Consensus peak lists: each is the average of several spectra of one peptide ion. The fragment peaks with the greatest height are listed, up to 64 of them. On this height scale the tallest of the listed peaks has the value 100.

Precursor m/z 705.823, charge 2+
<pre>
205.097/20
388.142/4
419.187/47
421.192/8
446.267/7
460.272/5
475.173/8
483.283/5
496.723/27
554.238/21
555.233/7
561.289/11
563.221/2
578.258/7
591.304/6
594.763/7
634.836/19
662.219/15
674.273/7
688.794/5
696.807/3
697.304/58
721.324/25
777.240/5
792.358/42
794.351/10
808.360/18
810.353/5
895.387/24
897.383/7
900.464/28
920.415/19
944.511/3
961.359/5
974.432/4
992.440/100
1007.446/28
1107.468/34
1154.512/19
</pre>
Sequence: FGVDPSGC(+57.02)MELAK
Match confidence: 99%
Lower-ranked matches: none
PTMs: carbamidomethylation on C8 | Elemental formula: C60H95N15O20S2 | Calculated monoisotopic mass: 1409.6319 Da | Share of listed intensity explained: 58% | Bond coverage: 7 of 12 | Stretches of unproven order: F1-G2, G7-C8, E10-K13
Ion assignments: b2 = 205.097, b4 = 419.187, y4 = 460.272, y9^2 = 496.723, y10^2 = 554.238, y5 = 591.304, y11-H2O^2 = 594.763, internal-PSGC(+57.02)ME = 662.219, parent-H2O^2 = 696.807, parent-NH3^2 = 697.304, y7 = 808.360, y8 = 895.387, y9-H2O = 974.432, y9 = 992.440, y10 = 1107.468

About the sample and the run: Sample from Zea mays. MS/MS fragmentation: CID.